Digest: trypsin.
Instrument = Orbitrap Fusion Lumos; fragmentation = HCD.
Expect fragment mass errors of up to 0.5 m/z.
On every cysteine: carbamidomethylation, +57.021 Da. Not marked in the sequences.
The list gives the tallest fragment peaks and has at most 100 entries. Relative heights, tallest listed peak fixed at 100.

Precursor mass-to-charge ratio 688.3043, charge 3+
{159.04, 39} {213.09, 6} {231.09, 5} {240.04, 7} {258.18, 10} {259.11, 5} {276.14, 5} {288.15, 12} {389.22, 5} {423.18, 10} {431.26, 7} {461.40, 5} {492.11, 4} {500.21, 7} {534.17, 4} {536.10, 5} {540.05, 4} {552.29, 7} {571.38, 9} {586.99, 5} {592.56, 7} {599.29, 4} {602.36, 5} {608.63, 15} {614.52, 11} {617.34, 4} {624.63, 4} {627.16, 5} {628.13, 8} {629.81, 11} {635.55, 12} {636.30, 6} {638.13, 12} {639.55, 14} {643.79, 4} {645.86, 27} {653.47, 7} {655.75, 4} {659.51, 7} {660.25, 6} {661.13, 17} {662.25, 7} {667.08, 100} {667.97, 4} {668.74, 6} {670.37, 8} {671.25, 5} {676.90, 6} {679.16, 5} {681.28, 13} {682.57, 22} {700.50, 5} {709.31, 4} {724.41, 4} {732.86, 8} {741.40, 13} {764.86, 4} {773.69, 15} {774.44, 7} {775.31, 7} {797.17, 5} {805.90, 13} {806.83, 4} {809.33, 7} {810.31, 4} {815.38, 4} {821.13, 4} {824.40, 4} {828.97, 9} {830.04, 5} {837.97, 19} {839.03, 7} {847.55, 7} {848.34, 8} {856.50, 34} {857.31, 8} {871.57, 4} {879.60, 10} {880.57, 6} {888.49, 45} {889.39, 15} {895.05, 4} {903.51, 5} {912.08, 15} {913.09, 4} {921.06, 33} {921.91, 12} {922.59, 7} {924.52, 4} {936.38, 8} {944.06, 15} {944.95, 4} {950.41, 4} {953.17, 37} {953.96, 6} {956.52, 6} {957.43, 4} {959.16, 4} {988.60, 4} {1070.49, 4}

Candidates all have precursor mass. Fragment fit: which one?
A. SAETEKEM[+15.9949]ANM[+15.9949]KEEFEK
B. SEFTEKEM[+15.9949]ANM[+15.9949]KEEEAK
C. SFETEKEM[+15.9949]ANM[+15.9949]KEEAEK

The answer is A, SAETEKEM[+15.9949]ANM[+15.9949]KEEFEK. b and y ions matched to peaks: 25 for A, 6 for B and 7 for C.

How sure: 0.99
Peak identities: 888.49 y14^2; 159.04 b2; 953.17 y15^2; 682.57 prec-18^3; 837.97 y13^2; 944.06 y15-18^2; 773.69 y12^2; 681.28 y5; 288.15 b3; 879.60 y14-18^2; 423.18 y3; 258.18 y2-18; 571.38 y9^2; 828.97 y13-18^2; 628.13 b11^2 or b6-18; 775.31 b7; 552.29 y4; 500.21 b5-18; 809.33 y6; 956.52 y7; 276.14 y2; 389.22 b4; 709.31 y11^2; 810.31 y6+i; 1070.49 y8; 957.43 y7+i